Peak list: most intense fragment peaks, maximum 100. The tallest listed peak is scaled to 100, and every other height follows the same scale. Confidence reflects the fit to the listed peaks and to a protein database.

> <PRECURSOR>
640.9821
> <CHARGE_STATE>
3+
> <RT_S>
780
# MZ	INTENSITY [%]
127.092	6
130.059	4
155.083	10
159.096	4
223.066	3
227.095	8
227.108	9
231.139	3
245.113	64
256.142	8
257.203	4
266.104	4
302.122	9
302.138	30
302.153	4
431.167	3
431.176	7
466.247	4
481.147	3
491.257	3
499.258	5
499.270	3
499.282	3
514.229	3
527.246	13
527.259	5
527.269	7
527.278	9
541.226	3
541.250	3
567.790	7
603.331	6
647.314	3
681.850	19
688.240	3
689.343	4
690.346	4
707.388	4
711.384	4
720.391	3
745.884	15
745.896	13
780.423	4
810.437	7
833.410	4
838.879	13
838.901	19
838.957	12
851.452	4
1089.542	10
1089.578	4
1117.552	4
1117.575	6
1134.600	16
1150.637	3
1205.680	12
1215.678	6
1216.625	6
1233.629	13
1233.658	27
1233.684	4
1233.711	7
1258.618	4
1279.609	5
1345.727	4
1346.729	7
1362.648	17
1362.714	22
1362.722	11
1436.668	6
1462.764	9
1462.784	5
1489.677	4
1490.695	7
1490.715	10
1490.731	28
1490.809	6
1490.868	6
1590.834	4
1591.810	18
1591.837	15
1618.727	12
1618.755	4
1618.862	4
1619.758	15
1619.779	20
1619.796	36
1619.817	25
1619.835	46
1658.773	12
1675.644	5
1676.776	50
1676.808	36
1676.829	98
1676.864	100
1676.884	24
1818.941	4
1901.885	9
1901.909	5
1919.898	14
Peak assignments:
* 245.113 = y2 +PE
* 302.138 = y3 +G
* 431.176 = y4 +E
* 527.259 = b5
* 780.423 = b7 +PR
* 851.452 = b8 +A
* 1134.600 = b10 +PW
* 567.790 = b10²⁺
* 1233.658 = b11 +V
* 1362.714 = b12 +E
* 681.850 = b12²⁺
* 1490.731 = b13 +Q
* 745.884 = b13²⁺
* 1619.796 = b14 +E
* 1676.808 = b15 +G
* 838.901 = b15²⁺
* 227.108 = y2-H2O
* 541.226 = y5-H2O
* 1279.609 = y11-H2O
* 689.343 = y12-NH3²⁺
* 833.410 = b8-H2O
* 466.247 = b9-NH3²⁺
* 1117.552 = b10-NH3
* 1215.678 = b11-H2O
* 1216.625 = b11-NH3
* 1658.773 = b15-H2O
* 499.258 = a5
* 1462.764 = a13
* 1591.810 = a14
Peptide: SPRGEPRAPWVEQEGPE 0.99
Molecular formula: C83H125N25O28; Calculated mass: 1919.9126 Da; Precursor error: +6.2 ppm; Bond coverage: 9 of 16; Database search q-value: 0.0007; From protein: HLA class I histocompatibility antigen, C alpha chain (HLA-C, P10321); Species: Homo sapiens; Observed mass: 1919.924 Da

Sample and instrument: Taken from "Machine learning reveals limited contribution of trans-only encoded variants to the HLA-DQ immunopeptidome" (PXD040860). The sample was prepared from Homo sapiens. Conditions of this sample: run type: fraction series; strain: IHW09031; material: HLA-homozygous B lymphoblastoid cells; medium: RPMI with 15% fetal bovine serum and sodium pyruvate; extract: HLA-DQ-bound peptides (SPVL3 antibody affinity eluate); fraction: RP-HPLC fraction 19. The analysis was done without digesting the sample with a protease. Measurements were performed with TripleTOF 5600 as the instrument.